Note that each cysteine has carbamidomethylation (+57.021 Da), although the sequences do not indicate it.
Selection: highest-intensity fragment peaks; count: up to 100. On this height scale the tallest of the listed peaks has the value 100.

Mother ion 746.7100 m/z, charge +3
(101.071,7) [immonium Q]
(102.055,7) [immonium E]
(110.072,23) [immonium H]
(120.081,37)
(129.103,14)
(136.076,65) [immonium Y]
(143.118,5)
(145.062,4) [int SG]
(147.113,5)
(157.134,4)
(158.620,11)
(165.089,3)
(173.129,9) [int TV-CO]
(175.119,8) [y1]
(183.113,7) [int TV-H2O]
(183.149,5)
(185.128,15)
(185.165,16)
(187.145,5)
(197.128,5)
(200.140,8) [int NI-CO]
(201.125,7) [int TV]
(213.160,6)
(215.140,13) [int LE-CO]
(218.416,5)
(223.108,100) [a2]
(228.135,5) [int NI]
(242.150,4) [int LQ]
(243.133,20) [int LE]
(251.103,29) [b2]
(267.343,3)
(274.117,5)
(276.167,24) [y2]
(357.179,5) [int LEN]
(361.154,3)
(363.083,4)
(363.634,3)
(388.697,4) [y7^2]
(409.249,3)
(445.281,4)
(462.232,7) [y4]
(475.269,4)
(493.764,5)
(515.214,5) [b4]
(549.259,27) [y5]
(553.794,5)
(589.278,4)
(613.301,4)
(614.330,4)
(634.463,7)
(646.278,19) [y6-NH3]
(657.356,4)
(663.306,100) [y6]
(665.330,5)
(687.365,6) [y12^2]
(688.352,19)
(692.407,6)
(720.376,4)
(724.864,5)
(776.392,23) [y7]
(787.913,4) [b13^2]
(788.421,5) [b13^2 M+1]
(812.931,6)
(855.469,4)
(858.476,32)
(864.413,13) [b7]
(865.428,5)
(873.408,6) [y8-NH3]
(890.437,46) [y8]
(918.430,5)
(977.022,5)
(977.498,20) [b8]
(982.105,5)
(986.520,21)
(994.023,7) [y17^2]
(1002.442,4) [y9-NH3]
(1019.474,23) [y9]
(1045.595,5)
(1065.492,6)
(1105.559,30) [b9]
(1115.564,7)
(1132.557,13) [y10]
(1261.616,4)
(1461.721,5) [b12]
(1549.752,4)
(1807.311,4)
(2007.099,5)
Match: SYYTVHLLQLENINSGETR with an M+1 precursor, 90%
Modifications: none
Elemental formula: C98H153N27O33
Matched intensity: 67%
Backbone bonds with an ion: 13 of 18
Protein match: Tyrosine-protein phosphatase non-receptor type 2 (PTPN2, P17706)
Residues: 152-170
Protein's organism: Homo sapiens
Precursor neutral mass: 2237.108 Da (M+1 peak)

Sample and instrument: Sampled organism(s): Homo sapiens. Digestion: trypsin. Which fragmentation method? HCD.